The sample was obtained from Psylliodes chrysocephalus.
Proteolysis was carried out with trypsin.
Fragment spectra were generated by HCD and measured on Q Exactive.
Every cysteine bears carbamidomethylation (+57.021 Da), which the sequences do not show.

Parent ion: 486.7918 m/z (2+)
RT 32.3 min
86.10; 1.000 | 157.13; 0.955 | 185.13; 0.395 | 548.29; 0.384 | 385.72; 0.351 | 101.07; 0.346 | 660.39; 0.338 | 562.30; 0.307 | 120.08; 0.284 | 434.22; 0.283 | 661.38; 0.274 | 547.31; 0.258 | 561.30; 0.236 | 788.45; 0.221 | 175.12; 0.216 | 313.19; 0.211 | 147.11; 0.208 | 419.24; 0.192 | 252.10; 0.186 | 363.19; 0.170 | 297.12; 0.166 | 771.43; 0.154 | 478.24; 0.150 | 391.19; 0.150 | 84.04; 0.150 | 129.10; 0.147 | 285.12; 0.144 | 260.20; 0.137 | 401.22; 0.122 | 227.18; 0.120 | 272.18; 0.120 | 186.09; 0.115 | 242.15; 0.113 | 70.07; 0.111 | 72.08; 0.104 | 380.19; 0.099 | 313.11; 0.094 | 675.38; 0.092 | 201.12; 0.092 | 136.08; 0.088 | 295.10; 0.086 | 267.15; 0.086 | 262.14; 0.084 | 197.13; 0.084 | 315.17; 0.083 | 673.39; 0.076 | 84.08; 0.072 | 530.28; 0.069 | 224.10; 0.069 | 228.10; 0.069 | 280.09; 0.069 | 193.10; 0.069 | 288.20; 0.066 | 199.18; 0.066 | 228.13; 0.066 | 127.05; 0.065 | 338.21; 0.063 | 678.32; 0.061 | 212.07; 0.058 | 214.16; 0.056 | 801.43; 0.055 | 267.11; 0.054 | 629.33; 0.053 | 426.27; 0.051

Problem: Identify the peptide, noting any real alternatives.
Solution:
1. ALQLLATDK (prob. 0.99)

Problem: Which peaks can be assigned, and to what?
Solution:
84.04 → imm(Q-NH3)
84.08 → imm(K-NH3)
86.10 → imm(L/I)
101.07 → imm(Q)
129.10 → y1-H2O
147.11 → y1
157.13 → a2
185.13 → b2
199.18 → LL-CO internal
214.16 → LQ-CO internal
227.18 → LL internal
242.15 → LQ internal
262.14 → y2
313.19 → b3
363.19 → y3
385.72 → y7-H2O++
426.27 → b4
434.22 → y4
530.28 → y5-NH3
547.31 → y5
660.39 → y6
771.43 → y7-NH3
788.45 → y7

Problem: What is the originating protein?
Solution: Trifunctional purine biosynthetic protein adenosine-3 (PSYICH_LOCUS6474, A0A9P0CQ12), residues 984 to 992.

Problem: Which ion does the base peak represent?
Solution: The ion at m/z 86.10 is imm(L/I), corresponding to the immonium ion of leucine or isoleucine.